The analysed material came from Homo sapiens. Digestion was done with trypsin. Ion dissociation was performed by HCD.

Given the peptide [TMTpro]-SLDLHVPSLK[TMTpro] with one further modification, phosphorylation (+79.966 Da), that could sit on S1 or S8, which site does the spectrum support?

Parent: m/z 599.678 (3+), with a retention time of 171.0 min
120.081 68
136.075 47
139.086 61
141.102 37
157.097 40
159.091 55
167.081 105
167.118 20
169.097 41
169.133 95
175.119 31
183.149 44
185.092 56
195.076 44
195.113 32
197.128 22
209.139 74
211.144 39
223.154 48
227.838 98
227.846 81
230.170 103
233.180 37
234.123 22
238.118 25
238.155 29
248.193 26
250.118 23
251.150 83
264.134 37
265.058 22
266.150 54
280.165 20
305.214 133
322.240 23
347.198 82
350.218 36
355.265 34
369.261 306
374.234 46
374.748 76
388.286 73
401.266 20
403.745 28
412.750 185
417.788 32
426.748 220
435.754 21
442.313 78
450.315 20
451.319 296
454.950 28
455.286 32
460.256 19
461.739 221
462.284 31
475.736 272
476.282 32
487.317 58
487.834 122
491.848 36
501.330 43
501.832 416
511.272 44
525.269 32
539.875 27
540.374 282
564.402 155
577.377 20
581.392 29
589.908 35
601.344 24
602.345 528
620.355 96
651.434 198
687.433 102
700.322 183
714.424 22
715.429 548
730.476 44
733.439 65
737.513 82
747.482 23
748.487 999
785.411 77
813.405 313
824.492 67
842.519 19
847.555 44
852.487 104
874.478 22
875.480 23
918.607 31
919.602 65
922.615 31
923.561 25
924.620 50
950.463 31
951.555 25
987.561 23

S1 bears the modification, and the peptide is [TMTpro]-S[Phospho]LDLHVPSLK[TMTpro]. Checked against b5²⁺ at 475.736, y4 at 748.487 and b4 at 813.405: S1 fits, no fit for S8.

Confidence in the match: very high
Interpreted peaks:
- y1 +K[TMTpro], 451.319
- y2 +L, 564.402
- y3 +S, 651.434
- y4 +P, 748.487
- y4²⁺, 374.748
- y5 +V, 847.555
- b3 +[TMTpro]-S[Phospho]LD, 700.322
- b4 +L, 813.405
- b5 +H, 950.463
- b5²⁺, 475.736
- b6²⁺ +V, 525.269
- y4-H2O, 730.476
- b2-H3PO4, 487.317
- b3-H3PO4, 602.345
- b4-H3PO4, 715.429
- b5-H3PO4, 852.487
- b5-H3PO4²⁺, 426.748
- b6-H3PO4, 951.555
- b6-H3PO4²⁺, 476.282
- a4, 785.411
- internal PS-CO, 157.097
- internal PS-H2O, 167.081
- internal VP-CO, 169.133
- internal PS, 185.092
- internal VP, 197.128
- internal LH-CO, 223.154
- internal LH, 251.150
- internal LHV, 350.218
- tag ion, 305.214